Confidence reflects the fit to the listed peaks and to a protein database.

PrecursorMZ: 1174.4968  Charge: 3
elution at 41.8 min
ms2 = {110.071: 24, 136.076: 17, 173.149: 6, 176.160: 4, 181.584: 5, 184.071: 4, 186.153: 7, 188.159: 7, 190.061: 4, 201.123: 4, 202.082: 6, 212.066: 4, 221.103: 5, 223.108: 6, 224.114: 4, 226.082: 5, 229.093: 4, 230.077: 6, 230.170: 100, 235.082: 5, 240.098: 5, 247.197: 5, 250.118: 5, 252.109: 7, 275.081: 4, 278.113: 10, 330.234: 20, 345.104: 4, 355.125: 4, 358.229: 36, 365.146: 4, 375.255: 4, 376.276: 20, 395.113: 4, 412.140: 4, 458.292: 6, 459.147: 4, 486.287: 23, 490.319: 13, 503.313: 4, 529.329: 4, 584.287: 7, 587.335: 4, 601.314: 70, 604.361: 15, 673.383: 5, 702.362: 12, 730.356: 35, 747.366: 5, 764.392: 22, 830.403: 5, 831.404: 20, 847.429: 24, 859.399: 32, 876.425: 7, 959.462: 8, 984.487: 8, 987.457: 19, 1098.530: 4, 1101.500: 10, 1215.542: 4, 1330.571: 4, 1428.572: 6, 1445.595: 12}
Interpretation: (tmt)-QQDEEQNNDDINSYNYC(cam)NHM(ox)C(cam)NNK(tmt)
Reliability: high
Modifications: a TMT 6/10/11-plex tag on the N-terminus, carbamidomethylation on C17, oxidation on M20, carbamidomethylation on C21 and a TMT 6/10/11-plex tag on K24
Formula: C135[13C]8H215N41[15N]2O55S3
Calculated monoisotopic mass: 3520.4720 Da
Mass error: -1.0 ppm
Bond coverage: 14 of 23
Source protein: Insulinase, putative (PF3D7_1118300, Q8III5)
Protein's organism: Plasmodium falciparum
Neutral mass: 3520.469 Da
Peak identities: 230.17 [whole tag], 601.31 [b3], 358.23 [b1], 730.36 [b4], 859.40 [b5], 110.07 [Imm-H], 847.43 [y5-CH4SO], 486.29 [b2], 764.39 [y4], 831.40 [a5], 376.28 [y1], 330.23 [a1], 987.46 [b6], 136.08 [Imm-Y], 604.36 [y3], 490.32 [y2], 1445.60 [b10], 702.36 [a4], 278.11 [YN internal], 1101.50 [b7], 959.46 [a6], 984.49 [y6-CH4SO], 252.11 [NH internal], 584.29 [b3-NH3], 458.29 [a2], 202.08 [NS internal], 1428.57 [b10-NH3], 230.08 [ND internal], 747.37 [y4-NH3], 250.12 [YN-CO internal], 229.09 [NN internal], 587.34 [y3-NH3], 184.07 [NS-H2O internal], 345.10 [NDD internal], 224.11 [NH-CO internal], 365.15 [NSY internal], 459.15 [NNDD internal], 1215.54 [b8], 275.08 [C(cam)N internal], 1330.57 [b9], 412.14 [C(cam)NH internal], 1098.53 [y7-CH4SO]

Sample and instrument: The analysed material came from Plasmodium falciparum 3D7. Protease: trypsin. Spectra were recorded on Orbitrap Eclipse using HCD fragmentation.